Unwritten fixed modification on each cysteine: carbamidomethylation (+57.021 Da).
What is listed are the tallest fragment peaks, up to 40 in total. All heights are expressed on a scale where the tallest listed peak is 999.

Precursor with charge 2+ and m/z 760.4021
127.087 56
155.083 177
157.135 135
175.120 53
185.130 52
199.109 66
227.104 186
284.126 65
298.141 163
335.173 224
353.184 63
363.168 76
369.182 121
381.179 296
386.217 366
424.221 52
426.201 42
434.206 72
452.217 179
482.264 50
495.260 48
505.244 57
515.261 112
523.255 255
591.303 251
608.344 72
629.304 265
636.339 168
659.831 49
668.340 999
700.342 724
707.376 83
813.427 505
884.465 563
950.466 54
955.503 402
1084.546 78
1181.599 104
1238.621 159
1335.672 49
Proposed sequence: ALPGPEAAIANEPNR (99%)
Mods: none; Chemical formula: C65H106N20O22; Monoisotopic mass: 1518.7791 Da; Precursor mass error: +7.0 ppm; Termini: one end was not made by the enzyme; Order not shown by the fragments: A1-L2, P13-N14
Peak identities: y13++ 668.34, y6 700.34, y8 884.47, y7 813.43, y9 955.50, y3 386.22, internal PGPE 381.18, y5 629.30, internal PGPEAA 523.26, y11++ 591.30, internal PE 227.10, internal PGPEA 452.22, internal PG 155.08, b7 636.34, internal PEA 298.14, y12 1238.62, a2 157.14, internal PEAA 369.18, y4 515.26, y11 1181.60, b8 707.38, y10 1084.55, a7 608.34, internal PE-CO 199.11, internal GPE 284.13, internal PG-CO 127.09, y1 175.12, b2 185.13, internal PEAAI 482.26, y13 1335.67, y13-NH3++ 659.83

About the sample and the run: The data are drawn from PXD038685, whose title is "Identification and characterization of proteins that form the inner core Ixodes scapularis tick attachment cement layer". Species listed for the study: Ixodes scapularis and Oryctolagus cuniculus. Recorded for this sample: extract: urea protein extract, trypsin digest. Cleavage enzyme: trypsin. The data come from Q Exactive HF.